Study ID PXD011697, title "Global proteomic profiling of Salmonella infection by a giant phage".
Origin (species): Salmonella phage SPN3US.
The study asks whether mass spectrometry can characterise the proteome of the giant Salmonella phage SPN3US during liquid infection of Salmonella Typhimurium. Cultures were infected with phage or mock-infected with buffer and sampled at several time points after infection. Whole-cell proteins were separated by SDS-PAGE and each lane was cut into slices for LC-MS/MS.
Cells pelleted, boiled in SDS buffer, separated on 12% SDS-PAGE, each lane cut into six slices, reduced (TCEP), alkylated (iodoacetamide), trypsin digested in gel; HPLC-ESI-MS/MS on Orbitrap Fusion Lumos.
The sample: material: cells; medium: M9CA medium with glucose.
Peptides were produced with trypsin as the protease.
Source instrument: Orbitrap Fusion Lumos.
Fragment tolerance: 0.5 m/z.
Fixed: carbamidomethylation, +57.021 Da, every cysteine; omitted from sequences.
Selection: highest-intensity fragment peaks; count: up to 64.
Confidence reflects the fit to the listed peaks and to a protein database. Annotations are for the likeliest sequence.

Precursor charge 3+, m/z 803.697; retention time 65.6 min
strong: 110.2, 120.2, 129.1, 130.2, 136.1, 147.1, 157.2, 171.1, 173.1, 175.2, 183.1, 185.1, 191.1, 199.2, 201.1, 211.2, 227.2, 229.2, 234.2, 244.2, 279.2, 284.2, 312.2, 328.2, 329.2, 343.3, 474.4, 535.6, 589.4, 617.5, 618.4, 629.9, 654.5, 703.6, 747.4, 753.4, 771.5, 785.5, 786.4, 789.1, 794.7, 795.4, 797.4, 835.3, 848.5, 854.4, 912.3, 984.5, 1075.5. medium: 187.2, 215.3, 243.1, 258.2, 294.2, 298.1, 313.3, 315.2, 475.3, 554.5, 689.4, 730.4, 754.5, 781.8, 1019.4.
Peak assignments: F immonium (120.2) | y1-H2O (129.1) | Y immonium (136.1) | y1 (147.1) | a2 (191.1) | b2-H2O (201.1) | y2 (234.2) | y3-H2O (315.2) | b12++ (617.5) | y7 (797.4) | b8 (835.3) | y8 (912.3) | b10 (1019.4) | y9 (1075.5)
Peptide call: AFSGSQQELALTTYDDM[Oxidation]SDVSK
ID confidence: 0.90
Modifications: oxidation on M17 | Formula: C101H157N25O41S | Explained intensity: 24% | Backbone bonds with an ion: 8 of 21 | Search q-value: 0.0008 | Neutral mass: 2408.069 Da | Order not shown by the fragments: A1-E8, L9-A10, L11-T12, D16-V20